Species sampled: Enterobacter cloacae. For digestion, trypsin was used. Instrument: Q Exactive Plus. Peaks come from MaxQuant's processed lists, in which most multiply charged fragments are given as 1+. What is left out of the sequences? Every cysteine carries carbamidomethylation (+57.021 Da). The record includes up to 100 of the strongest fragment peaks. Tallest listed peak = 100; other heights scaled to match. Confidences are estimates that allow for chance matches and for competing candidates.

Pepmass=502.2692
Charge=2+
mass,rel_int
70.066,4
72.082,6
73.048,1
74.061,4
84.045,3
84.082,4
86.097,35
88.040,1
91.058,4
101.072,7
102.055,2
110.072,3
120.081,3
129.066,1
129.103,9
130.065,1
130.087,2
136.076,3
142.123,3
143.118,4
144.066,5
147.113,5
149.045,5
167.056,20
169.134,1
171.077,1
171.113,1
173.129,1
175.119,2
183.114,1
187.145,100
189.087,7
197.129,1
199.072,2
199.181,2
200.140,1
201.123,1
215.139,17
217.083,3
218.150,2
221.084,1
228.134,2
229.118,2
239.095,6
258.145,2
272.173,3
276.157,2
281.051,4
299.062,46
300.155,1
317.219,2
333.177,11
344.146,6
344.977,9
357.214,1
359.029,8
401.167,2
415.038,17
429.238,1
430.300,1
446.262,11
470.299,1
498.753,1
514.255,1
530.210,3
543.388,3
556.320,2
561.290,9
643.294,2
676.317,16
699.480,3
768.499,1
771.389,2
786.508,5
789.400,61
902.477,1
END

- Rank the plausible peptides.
  1. TIIDDLGEK (prob. 0.99)

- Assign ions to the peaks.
  187.145 (a2), 789.400 (y7), 86.097 (imm. L/I), 215.139 (b2), 676.317 (y6), 446.262 (y4), 333.177 (y3), 129.103 (y1-18), 561.290 (y5), 344.146 (internal-IDD), 147.113 (y1), 74.061 (a1), 84.082 (imm. K-17), 143.118 (internal-LG-28), 84.045 (imm. E-18), 229.118 (internal-ID), 276.157 (y2), 258.145 (y2-18), 401.167 (internal-DDLG), 771.389 (y7-18), 130.087 (y1-17), 102.055 (imm. E), 201.123 (internal-ID-28), 902.477 (y8), 88.040 (imm. D), 171.113 (internal-LG), 300.155 (internal-LGE), 429.238 (y4-17), 197.129 (b2-18)

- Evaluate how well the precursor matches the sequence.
  theoretical_mz=502.2689; error=+0.5 ppm.

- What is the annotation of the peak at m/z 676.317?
  The signal at m/z 676.317 corresponds to y6, namely the last 6 residues (DDLGEK), charge 1+.

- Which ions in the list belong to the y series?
  y1, y2, y3, y4, y5, y6, y7 and y8.